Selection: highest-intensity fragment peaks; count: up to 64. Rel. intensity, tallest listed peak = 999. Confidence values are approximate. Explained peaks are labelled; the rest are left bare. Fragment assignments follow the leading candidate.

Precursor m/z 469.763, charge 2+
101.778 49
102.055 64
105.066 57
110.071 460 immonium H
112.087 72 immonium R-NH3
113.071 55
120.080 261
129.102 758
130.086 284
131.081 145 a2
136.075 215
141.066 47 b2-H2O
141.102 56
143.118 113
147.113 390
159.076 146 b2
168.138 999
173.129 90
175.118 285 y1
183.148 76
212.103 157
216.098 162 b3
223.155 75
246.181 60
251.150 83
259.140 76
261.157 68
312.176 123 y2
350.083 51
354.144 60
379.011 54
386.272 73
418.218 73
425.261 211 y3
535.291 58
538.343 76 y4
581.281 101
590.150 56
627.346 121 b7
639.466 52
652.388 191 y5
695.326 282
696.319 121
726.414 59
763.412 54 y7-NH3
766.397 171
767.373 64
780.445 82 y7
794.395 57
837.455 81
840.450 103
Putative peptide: TGGANILHR (confident)
Molecular formula: C39H67N15O12
Calculated mass: 937.5094 Da
Intensity explained: 28%
Observed mass: 937.511 Da
Cleavage: one end was not made by the enzyme
Residues whose order the peaks leave open: T1-G2

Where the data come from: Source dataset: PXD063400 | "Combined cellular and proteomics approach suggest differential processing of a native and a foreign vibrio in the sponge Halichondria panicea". Sample conditions: organism: Halichondria panicea; material: dissociated sponge cells. Proteolytic enzyme: trypsin. Fragmentation was carried out by HCD, with Q Exactive Plus as the instrument.